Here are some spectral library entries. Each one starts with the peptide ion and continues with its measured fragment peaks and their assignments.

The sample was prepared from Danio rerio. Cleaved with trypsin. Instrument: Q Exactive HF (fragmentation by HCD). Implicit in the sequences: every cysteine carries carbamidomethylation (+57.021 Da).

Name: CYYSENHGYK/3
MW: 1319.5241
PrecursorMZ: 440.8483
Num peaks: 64
110.072 19 Imm-H
116.017 7
120.081 70
129.103 75 y1-H2O
130.087 43 y1-NH3
133.043 40 a1
136.076 100 Imm-Y
143.118 11
147.113 65 y1
154.050 8
175.120 15
185.093 7
185.166 8
187.145 17
189.087 32
197.128 12
199.055 10
214.387 7
216.080 17
217.080 19
227.049 15
244.076 8
262.119 7
279.079 16
291.047 13
296.107 36 a2
299.139 14
308.074 18
310.114 8
310.177 35 y2
332.675 74
355.219 21
367.198 9 y3
376.221 15
383.733 10
395.210 10
399.684 11
400.180 14
407.143 16
408.691 22
417.691 15 y7++
424.724 8
431.690 9
473.240 18
473.311 9
480.258 15
499.225 14 y8++
504.256 8 y4
551.259 10
567.290 33
572.295 15
573.311 25
612.376 15
618.351 12
619.343 8
636.312 7
656.352 9
664.343 68
666.316 12
711.298 9
716.368 7
720.348 8
732.390 13
834.377 22 y7
Posterior probability: 0.99

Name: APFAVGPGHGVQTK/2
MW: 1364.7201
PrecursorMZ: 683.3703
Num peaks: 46
110.072 14 Imm-H
120.081 24 Imm-F
129.103 100 y1-H2O
130.087 20 y1-NH3
136.076 11
139.567 8
141.103 17 a2
147.113 50 y1
169.098 15 b2
175.120 22
178.053 9
185.166 10
217.135 11
245.132 9
246.157 11
248.161 11 y2
298.156 9 b3-H2O
301.449 17
316.166 27 b3
385.220 23
387.203 17 b4
413.717 10
414.218 10
436.790 10
486.271 13 b5
490.264 10 y10++
584.270 25
647.850 12 y13++
653.825 51
665.311 18
673.827 16
674.324 19
726.387 11 y7
802.364 16
823.446 25 y8
866.369 15
880.476 47 y9
881.463 17
922.436 24
977.105 10
979.525 21 y10
980.500 11
1050.544 12
1105.509 12
1123.517 22
1197.647 12 y12
Posterior probability: 0.99

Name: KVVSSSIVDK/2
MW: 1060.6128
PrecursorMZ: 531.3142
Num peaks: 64
110.072 9
129.103 100 y1-H2O
130.087 14 y1-NH3
133.043 7
136.076 8
147.113 29 y1
159.092 30
159.113 32
169.097 6
172.072 7
175.119 33
183.150 12
187.087 6
187.108 22
187.144 8
201.124 15
203.103 10
211.145 6 b2-NH3
212.789 6
212.815 9
216.117 9
225.066 19
226.119 17
228.171 7 b2
229.119 7
242.097 8
244.108 7
244.131 7 y2-H2O
261.156 7
262.139 8 y2
271.177 6
272.161 10 y5-H2O++
301.117 6
307.144 15
329.124 21
342.213 6 b7-H2O++
348.188 20
356.156 7
386.214 6
394.194 6
456.245 6
463.218 11
474.259 7
488.225 6
513.309 7
514.290 12
520.260 6
522.799 6 precursor-NH3++
534.251 8
573.757 7
635.299 7
648.356 6 y6
649.300 15
689.318 9
690.333 8
735.391 19 y7
748.364 9
791.356 20
809.364 11
825.329 6
834.460 48 y8
892.402 14
933.532 19 y9
958.405 7
Posterior probability: 0.99

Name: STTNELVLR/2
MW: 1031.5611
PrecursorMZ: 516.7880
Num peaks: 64
110.072 13
112.087 6 Imm-R-NH3
116.071 12
120.082 25
129.103 41
129.312 8
129.323 5
130.087 13
136.076 18
143.082 14
143.118 6
147.113 21
157.097 6
157.134 6
158.092 12 y1-NH3
159.091 6
161.092 11 a2
171.076 8 b2-H2O
173.129 8
175.120 69 y1
183.113 5
185.128 5
185.165 7
186.124 15
189.087 12 b2
199.180 8
200.139 6
201.123 10
205.100 5
213.159 5
213.876 16
214.119 5
215.139 10
228.135 8
230.078 21
233.166 5
260.196 7
271.177 24 y2-NH3
272.124 5 b3-H2O
288.203 26 y2
343.160 8
357.677 5
385.217 5
387.272 14 y3
402.187 5
402.247 100
455.261 8
465.210 5
483.218 7
485.283 15
498.779 5
499.267 12
500.247 26
500.356 11 y4
627.329 6
629.400 12 y5
740.405 10
743.446 19 y6
744.440 9
791.395 7
818.415 5
819.413 7
821.362 5
844.493 26 y7
Posterior probability: 0.99

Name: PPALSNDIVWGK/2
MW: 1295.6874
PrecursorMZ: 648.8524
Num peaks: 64
110.072 41
120.081 44
129.103 86 y1-H2O
130.065 25
130.087 34 y1-NH3
136.076 57
141.102 21 internal PA-CO
147.113 60 y1
159.092 77 Imm-W
159.113 11
169.098 36 internal PA
171.113 10
175.119 25
184.074 10
185.165 14 internal IV-CO
186.124 18 y2-H2O
187.109 12 y2-NH3
191.085 20
201.124 20 internal LS
204.135 93 y2
213.161 10 internal IV
213.626 41
215.140 18
219.081 11
240.136 10
242.151 12
260.198 16
266.151 14 b3
279.134 16
282.182 10 internal PAL
301.446 10
314.208 12
351.241 10 a4
373.185 11 y3-NH3
379.234 22 b4
390.214 100 y3
454.264 23
489.281 24 y4
496.254 31
529.262 12
575.818 13
597.300 60
600.329 65 y11++
602.373 14 y5
639.307 12
677.331 12 b7-H2O
693.349 11
695.336 56 b7
700.324 15
710.384 42
808.424 43 b8
810.454 12
907.494 93 b9
918.476 33 y8
971.419 18
972.498 10
978.452 17
996.527 10
1021.392 11
1031.552 34 y9
1102.597 30 y10
1103.585 21
1134.485 18
1199.641 41 y11
Posterior probability: 0.99

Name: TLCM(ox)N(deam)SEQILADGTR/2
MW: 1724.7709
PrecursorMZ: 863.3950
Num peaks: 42
129.103 19
129.392 12
133.043 65 Imm-C(cam)
136.076 67
147.114 18
175.119 43 y1
181.097 30
183.149 29
187.144 51 a2
199.296 13
199.475 14
215.140 18 b2
292.130 29
301.446 26
308.074 34 internal CM(ox)
333.190 69 y3
375.173 31 b3
376.353 13
448.211 46 y4
519.252 93 y5
540.265 25
548.247 23
601.166 14
632.342 71 y6
632.979 15
745.413 31 y7
747.322 33 y13-H2O++
756.323 53 y13++
854.419 31
869.394 21
873.472 50 y8
1002.516 39 y9
1079.538 76
1089.551 41 y10
1203.602 26
1204.588 100 y11
1205.576 35
1269.614 17
1287.608 27 y12-CH4SO
1351.609 19 y12
1352.573 21
1561.906 20
Posterior probability: 0.99